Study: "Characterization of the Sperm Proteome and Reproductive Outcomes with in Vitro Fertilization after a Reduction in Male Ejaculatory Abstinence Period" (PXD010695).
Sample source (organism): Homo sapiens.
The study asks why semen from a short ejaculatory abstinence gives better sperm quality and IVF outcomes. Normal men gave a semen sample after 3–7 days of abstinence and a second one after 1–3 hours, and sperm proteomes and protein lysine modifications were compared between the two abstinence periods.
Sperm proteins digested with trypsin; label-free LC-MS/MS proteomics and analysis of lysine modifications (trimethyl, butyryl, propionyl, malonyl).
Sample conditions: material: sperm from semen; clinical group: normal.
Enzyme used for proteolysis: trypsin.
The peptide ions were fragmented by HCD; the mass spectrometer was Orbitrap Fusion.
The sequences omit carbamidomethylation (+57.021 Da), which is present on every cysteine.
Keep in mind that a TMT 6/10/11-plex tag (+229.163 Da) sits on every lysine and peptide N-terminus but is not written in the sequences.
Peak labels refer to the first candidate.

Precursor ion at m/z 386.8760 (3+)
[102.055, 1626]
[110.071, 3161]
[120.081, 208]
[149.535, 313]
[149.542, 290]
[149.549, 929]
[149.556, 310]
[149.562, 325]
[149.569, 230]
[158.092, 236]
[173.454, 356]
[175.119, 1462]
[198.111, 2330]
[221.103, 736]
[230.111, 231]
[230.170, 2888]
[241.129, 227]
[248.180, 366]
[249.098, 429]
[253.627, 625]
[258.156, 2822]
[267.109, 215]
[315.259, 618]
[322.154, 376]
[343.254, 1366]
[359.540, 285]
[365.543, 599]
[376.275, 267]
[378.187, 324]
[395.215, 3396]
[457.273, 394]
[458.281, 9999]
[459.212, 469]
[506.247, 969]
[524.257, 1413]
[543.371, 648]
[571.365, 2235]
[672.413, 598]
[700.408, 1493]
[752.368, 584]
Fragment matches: 175.119 (y1); 322.154 (y2); 459.212 (y3); 230.111 (y3++); 343.254 (b1); 458.281 (b2); 571.365 (b3); 700.408 (b4); 158.092 (y1-NH3); 258.156 (y2-CH4SO); 395.215 (y3-CH4SO); 198.111 (y3-CH4SO++); 524.257 (y4-CH4SO); 752.368 (y6-CH4SO); 315.259 (a1); 543.371 (a3); 672.413 (a4); 365.543 (precursor-CH4SO+++); 249.098 (EH-H2O internal); 267.109 (EH internal); 102.055 (Imm-E); 110.071 (Imm-H); 230.170 (cleaved tag)
Interpretation: IDLEHM(ox)R 0.99
Monoisotopic mass: 1157.6066 Da; Error: -0.4 ppm; Cleavages seen: 6 of 6; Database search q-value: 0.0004; Source protein: Ras-related protein Rab-28 (RAB28, P51157); Residues: 131-137; Organism: Homo sapiens; Precursor neutral mass: 1157.606 Da; Residues the ladder does not order: none